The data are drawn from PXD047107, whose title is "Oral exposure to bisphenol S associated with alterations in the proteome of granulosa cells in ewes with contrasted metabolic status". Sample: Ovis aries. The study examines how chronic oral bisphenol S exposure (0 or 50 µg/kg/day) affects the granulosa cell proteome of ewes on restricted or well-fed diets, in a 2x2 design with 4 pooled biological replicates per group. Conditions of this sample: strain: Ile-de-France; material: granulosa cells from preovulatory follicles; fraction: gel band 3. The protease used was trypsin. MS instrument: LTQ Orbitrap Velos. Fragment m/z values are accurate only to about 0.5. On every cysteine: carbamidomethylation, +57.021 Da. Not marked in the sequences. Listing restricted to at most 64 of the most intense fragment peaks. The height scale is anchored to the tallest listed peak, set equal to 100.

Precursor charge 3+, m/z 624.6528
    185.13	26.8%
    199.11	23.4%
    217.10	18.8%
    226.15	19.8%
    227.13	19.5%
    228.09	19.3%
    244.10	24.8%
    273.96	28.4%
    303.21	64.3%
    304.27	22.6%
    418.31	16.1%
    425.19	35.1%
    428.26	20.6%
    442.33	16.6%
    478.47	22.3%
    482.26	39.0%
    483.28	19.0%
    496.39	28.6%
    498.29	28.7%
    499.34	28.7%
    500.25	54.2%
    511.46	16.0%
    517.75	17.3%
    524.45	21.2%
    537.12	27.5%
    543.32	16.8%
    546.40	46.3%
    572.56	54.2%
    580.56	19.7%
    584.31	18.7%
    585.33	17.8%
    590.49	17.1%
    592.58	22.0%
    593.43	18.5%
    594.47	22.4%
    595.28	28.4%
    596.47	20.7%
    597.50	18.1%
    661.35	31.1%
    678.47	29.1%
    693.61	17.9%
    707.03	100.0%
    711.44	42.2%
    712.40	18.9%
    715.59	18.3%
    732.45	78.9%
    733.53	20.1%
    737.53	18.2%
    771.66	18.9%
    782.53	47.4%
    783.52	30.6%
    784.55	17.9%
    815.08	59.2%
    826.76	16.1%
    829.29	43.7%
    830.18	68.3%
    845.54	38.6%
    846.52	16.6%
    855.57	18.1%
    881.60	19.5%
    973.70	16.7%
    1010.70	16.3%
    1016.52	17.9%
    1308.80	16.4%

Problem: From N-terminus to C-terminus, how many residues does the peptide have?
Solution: Residues: 17.

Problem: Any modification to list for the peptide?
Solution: No, none to report.

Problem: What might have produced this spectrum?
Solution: QDSEGLVAVQLADQDRK - secure

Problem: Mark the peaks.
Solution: b2-18 (226.15), b2 (244.10), y4^2 (273.96), y2 or a3 (303.21), y3 (418.31), y8-18^2 (478.47), b5-17 (500.25), y9^2 (537.12), y4 (546.40), y10^2 (572.56), y5 (661.35), y12^2 (678.47), y13^2 (707.03), b7-18 (711.44), y6 (732.45), y6 13C (733.53), y14^2 (771.66), y15^2 (815.08), y7 (845.54), y7 13C (846.52), y8 (973.70)

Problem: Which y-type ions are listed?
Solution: y3, y4, y5, y6, y7, y8, y9, y10, y12, y13, y14 and y15.

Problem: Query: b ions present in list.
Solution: b2.

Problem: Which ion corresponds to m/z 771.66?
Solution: What appears at m/z 771.66 is y14^2, namely the last 14 residues (EGLVAVQLADQDRK), charge 2+.

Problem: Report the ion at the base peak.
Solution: m/z: 707.03 | Ion: y13^2 | Description: the last 13 residues (GLVAVQLADQDRK), charge 2+